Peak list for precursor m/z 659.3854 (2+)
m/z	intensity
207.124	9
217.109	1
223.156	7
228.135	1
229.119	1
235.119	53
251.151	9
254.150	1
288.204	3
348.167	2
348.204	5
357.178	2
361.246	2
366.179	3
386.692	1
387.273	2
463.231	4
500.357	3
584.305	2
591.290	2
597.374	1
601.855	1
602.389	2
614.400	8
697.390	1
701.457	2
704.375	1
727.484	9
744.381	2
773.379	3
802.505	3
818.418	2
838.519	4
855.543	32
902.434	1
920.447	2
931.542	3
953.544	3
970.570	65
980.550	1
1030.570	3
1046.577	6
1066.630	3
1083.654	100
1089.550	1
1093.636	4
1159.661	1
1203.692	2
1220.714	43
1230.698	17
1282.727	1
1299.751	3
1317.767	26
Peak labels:
288.204,y2+ +LR
1030.570,b9+
1317.767,precursor+
Peptide call: QYLSSRVVPLR, uncertain
Neutral mass: 1316.756 Da

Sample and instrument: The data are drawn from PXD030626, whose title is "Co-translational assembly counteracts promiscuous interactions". The sample originates from Saccharomyces cerevisiae. Experimental condition: material: affinity pull-down eluate. The protein sample was treated with trypsin for digestion. Acquired on Orbitrap Fusion Lumos. Note that fragments of known charge are reported as if singly charged.